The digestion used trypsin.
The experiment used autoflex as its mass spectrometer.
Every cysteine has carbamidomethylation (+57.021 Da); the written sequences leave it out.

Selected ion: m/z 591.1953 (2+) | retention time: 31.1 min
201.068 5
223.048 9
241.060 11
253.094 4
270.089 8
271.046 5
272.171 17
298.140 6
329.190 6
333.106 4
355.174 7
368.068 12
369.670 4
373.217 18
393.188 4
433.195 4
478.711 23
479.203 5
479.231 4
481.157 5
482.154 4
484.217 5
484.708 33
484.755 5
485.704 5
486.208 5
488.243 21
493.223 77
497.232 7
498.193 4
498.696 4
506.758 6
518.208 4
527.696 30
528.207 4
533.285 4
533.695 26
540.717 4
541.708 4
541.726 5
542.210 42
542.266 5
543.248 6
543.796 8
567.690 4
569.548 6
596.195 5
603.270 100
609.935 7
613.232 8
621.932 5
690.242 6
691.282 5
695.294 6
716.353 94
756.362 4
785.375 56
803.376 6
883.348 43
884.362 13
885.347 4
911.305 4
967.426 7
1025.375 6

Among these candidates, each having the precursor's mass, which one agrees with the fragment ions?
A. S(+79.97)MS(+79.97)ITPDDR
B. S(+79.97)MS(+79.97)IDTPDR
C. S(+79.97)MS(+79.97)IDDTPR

Chosen: C (S(+79.97)MS(+79.97)IDDTPR). Matching b and y ions: 3 for A, 4 for B and 6 for C.

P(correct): 99%
Fragment matches:
201.068	b2-H3PO4
271.046	a2
272.171	y2
368.068	b3-H3PO4
373.217	y3
393.188	y7-H3PO4(2+)
488.243	y4
498.696	y8-H2O(2+)
542.210	precursor-H3PO4(2+)
603.270	y5
716.353	y6
785.375	y7-H3PO4
883.348	y7